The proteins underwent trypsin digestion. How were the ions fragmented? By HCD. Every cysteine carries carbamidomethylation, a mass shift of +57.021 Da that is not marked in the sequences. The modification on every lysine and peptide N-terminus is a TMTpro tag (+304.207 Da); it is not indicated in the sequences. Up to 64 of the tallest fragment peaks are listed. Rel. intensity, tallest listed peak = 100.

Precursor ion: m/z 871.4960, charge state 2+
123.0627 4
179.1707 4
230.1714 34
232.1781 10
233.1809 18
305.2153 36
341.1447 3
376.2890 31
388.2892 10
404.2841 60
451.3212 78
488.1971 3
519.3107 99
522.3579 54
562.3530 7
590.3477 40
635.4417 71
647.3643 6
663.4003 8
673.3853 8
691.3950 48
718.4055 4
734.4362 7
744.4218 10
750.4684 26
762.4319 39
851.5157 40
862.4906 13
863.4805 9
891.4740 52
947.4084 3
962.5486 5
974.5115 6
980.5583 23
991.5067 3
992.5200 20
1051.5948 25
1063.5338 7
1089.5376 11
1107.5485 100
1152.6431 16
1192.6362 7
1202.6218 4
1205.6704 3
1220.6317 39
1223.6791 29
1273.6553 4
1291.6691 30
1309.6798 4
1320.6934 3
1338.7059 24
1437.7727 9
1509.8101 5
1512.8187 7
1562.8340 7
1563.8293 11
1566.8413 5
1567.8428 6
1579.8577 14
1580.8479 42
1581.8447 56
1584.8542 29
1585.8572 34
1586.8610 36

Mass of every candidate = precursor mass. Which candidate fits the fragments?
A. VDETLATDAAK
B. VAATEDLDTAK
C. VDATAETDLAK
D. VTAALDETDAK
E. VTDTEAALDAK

Chosen: C (VDATAETDLAK). Matching b and y ions: 9 for A, 8 for B, 20 for C, 6 for D and 8 for E.

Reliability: confident, 99%
Interpreted peaks:
m/z 305.2153: tag ion
m/z 376.2890: a1+
m/z 404.2841: b1+
m/z 451.3212: y1+
m/z 519.3107: b2+
m/z 522.3579: y2+
m/z 562.3530: a3+
m/z 590.3477: b3+
m/z 635.4417: y3+
m/z 663.4003: a4+
m/z 673.3853: b4-H2O+
m/z 691.3950: b4+
m/z 734.4362: a5+
m/z 744.4218: b5-H2O+
m/z 750.4684: y4+
m/z 762.4319: b5+
m/z 851.5157: y5+
m/z 862.4906: precursor-H2O++
m/z 863.4805: a6+
m/z 891.4740: b6+
m/z 962.5486: y6-H2O+
m/z 974.5115: b7-H2O+
m/z 980.5583: y6+
m/z 992.5200: b7+
m/z 1051.5948: y7+
m/z 1089.5376: b8-H2O+
m/z 1107.5485: b8+
m/z 1152.6431: y8+
m/z 1192.6362: a9+
m/z 1202.6218: b9-H2O+
m/z 1205.6704: y9-H2O+
m/z 1220.6317: b9+
m/z 1223.6791: y9+
m/z 1273.6553: b10-H2O+
m/z 1291.6691: b10+
m/z 1320.6934: y10-H2O+
m/z 1338.7059: y10+